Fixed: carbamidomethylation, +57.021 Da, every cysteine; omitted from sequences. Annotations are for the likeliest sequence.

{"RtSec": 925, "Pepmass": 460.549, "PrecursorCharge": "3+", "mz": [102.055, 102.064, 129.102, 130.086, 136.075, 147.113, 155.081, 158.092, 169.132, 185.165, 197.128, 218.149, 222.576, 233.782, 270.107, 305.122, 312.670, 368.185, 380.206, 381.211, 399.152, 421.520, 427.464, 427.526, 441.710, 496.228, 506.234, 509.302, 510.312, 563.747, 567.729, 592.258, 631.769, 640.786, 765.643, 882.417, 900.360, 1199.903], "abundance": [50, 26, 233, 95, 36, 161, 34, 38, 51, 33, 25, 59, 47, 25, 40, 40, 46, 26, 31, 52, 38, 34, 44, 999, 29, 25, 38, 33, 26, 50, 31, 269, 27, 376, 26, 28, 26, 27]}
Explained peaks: {"147.11": "y1", "218.15": "y2", "381.21": "y3", "509.30": "y4", "312.67": "y5++", "882.42": "y7", "441.71": "y7++", "506.23": "y8++", "563.75": "y9++", "592.26": "y10++", "640.79": "y11++", "427.53": "y11+++", "197.13": "b2", "129.10": "y1-H2O", "130.09": "y1-NH3", "368.19": "y6-H2O++", "169.13": "a2", "155.08": "int. PG", "270.11": "int. PGD", "399.15": "int. PGDE", "102.06": "immonium E", "136.08": "immonium Y"}
Candidate: VPGDEEEDKYAK, near certain, 99%
Mods: none; Calculated mass: 1378.6252 Da; Share of listed intensity explained: 85%; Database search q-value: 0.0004; Species: Psylliodes chrysocephalus; Order not fixed by the main ion series: none

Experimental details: Sampled organism(s): Psylliodes chrysocephalus. The enzyme used for digestion was trypsin. These are HCD spectra acquired on Q Exactive.